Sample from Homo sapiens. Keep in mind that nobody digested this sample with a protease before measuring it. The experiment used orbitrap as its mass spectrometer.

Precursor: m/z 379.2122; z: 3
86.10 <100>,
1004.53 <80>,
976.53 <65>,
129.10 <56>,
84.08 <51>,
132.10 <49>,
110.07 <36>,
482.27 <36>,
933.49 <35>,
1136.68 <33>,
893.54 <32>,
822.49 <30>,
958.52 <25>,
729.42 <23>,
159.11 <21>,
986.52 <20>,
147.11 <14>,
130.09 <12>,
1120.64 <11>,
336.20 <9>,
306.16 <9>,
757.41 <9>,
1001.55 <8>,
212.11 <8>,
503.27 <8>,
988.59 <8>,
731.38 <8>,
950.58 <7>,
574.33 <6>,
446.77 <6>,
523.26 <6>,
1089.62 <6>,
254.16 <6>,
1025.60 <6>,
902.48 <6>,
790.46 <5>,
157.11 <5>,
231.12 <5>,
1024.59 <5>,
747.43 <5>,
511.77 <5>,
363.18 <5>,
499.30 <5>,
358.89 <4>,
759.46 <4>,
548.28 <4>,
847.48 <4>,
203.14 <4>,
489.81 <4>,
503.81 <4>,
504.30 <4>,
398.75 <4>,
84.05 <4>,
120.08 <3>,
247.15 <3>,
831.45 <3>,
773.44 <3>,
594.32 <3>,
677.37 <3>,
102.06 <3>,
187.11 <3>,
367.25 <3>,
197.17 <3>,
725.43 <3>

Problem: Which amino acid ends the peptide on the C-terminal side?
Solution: L/I (leucine or isoleucine).

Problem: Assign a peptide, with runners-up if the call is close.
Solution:
1) RPLDKHEGAL: 99%

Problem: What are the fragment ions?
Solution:
84.05,E-H2O immonium
84.08,K-NH3 immonium
86.10,L/I immonium
102.06,E immonium
110.07,H immonium
132.10,y(1)
203.14,y(2)
254.16,b(2)
367.25,b(3)
482.27,b(4)
729.42,b(6)-H2O
747.43,b(6)
933.49,b(8)
976.53,a(9)
986.52,b(9)-H2O
1004.53,b(9)